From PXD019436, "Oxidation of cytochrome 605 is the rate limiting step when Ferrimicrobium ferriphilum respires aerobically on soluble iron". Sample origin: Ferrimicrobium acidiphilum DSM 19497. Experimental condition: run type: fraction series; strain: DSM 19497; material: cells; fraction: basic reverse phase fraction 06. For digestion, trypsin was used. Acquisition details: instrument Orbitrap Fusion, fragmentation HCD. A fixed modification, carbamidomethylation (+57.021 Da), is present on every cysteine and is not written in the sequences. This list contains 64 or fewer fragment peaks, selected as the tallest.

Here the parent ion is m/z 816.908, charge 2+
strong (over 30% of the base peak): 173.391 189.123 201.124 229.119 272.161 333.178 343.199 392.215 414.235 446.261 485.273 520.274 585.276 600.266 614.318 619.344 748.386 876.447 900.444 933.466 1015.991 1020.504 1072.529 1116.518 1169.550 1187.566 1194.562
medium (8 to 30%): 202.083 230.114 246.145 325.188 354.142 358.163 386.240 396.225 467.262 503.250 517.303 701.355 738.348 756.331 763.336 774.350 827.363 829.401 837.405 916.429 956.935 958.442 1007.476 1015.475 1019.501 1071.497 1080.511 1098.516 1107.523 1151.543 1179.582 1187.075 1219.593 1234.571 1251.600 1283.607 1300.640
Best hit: SALAAAESQAN(deam)TALSGGL
How sure: 0.98
Next best: none found
Formula: C67H113N19O28; Intensity explained: 50%; Backbone bonds with an ion: 14 of 17; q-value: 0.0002; Protein's organism: Ferrimicrobium acidiphilum; Measured neutral mass: 1631.801 Da; Residues whose order the peaks leave open: S1-L3, G17-L18
Annotated peaks: {"189.123": "y2", "201.124": "internal-LS", "202.083": "internal-SGG", "246.145": "y3", "272.161": "b3", "325.188": "b4-H2O", "333.178": "y4", "343.199": "b4", "386.240": "a5", "396.225": "b5-H2O", "414.235": "b5", "446.261": "y5", "467.262": "b6-H2O", "485.273": "b6", "517.303": "y6", "614.318": "b7", "701.355": "b8", "829.401": "b9", "900.444": "b10", "1015.475": "b11", "1019.501": "y11", "1020.504": "y11 M+1", "1098.516": "b12-H2O", "1116.518": "b12", "1169.550": "b13-H2O", "1187.566": "b13", "1219.593": "y13", "1283.607": "b14-NH3", "1300.640": "b14"}